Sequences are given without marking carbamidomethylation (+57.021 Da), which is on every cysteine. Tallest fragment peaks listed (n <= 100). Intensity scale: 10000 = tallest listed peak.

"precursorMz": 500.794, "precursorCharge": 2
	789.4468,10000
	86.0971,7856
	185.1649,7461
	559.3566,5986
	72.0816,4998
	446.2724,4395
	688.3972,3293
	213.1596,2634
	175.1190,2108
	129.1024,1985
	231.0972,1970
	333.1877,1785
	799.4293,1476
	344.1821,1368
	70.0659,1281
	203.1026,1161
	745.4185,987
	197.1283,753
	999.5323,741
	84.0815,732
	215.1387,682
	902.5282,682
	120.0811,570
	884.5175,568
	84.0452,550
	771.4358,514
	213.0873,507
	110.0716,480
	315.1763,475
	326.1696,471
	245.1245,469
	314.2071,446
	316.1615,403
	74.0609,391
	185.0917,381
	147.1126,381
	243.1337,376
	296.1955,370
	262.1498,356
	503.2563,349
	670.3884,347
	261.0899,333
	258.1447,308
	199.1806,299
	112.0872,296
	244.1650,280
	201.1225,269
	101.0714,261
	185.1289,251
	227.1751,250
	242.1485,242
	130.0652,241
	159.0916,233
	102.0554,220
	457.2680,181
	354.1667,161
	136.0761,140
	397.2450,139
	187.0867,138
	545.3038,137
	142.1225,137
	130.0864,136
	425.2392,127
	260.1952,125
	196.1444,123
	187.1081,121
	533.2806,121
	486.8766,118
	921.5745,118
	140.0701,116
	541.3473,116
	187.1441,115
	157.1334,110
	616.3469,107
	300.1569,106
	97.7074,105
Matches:
- LQAELLASR 0.45
- LQALELASR 0.30
- something else 0.25
Fragment ions for the first candidate: 84.0452: E-H2O immonium | 86.0971: L/I immonium | 101.0714: Q immonium | 102.0554: E immonium | 112.0872: R-NH3 immonium | 175.1190: y1 | 242.1485: b2 | 245.1245: y2-NH3 | 262.1498: y2 | 315.1763: y3-H2O | 316.1615: y3-NH3 | 333.1877: y3 | 446.2724: y4 | 541.3473: y5-H2O | 559.3566: y5 | 670.3884: y6-H2O | 688.3972: y6

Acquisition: Sampled organism(s): Ovis aries. Conditions of this sample: material: primary lymphatic muscle cells (cultured); medium: DMEM high glucose with 10% fetal bovine serum; pooling: cells pooled from three sheep by leg of origin. Proteins were subjected to digestion with trypsin. Spectrometer: Q Exactive.